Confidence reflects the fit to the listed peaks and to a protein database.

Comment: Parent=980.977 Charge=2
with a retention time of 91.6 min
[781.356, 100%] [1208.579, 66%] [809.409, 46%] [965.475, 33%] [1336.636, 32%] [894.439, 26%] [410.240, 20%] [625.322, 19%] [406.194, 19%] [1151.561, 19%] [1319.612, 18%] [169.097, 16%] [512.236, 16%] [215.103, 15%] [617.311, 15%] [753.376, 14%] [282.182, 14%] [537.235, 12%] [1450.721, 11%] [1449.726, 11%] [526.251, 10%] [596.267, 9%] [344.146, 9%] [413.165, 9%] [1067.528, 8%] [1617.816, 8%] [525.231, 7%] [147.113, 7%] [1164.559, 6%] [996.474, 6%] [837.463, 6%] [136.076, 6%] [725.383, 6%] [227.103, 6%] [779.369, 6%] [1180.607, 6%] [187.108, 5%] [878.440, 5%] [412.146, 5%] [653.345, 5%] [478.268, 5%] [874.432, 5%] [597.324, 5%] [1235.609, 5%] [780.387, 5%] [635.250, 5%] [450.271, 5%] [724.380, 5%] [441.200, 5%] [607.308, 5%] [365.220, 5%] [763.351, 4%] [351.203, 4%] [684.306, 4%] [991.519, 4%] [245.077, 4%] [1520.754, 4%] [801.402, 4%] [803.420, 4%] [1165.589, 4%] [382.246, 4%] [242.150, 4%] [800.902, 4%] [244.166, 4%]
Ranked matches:
- VDEPALQGWALPFMGSDK | secure
Modifications: none; Formula: C89H133N21O27S; Explained intensity: 82%; Bonds covered: 14 of 17; Neutral mass: 1959.939 Da; Order not fixed by the main ion series: V1-D2, G15-D17
Peak assignments:
147.113 y1
169.097 int(PA)
187.108 a2
215.103 b2
227.103 int(EP)
242.150 int(LQ)
245.077 int(DE)
282.182 int(PAL)
344.146 b3
406.194 y4
410.240 int(PALQ)
413.165 int(DEPA)
441.200 b4
512.236 b5
537.235 y5
597.324 a6
607.308 b6-H2O
625.322 b6
635.250 int(PFMGSD)
653.345 int(PALQGW)
684.306 y6
725.383 a7
753.376 b7
763.351 y7-H2O
781.356 y7
800.902 y15-NH3 2+
801.402 y15-NH3 2+ isotope
809.409 y15 2+
894.439 y8
965.475 y9
996.474 b9
1067.528 b10
1151.561 y10
1180.607 b11
1208.579 y11
1319.612 y12-NH3
1336.636 y12
1449.726 y13
1450.721 y13 isotope
1520.754 y14
1617.816 y15

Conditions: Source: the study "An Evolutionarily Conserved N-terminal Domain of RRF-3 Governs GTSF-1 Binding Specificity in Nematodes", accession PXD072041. The study covers Caenorhabditis briggsae and Pristionchus pacificus. The sample: material: whole animals (gravid adults); genotype: wild type; treatment: IgG control (rabbit IgG); time: adult; extract: immunoprecipitation. The protease here was trypsin. The fragmentation method was HCD, and the measurements were made on Q Exactive Plus.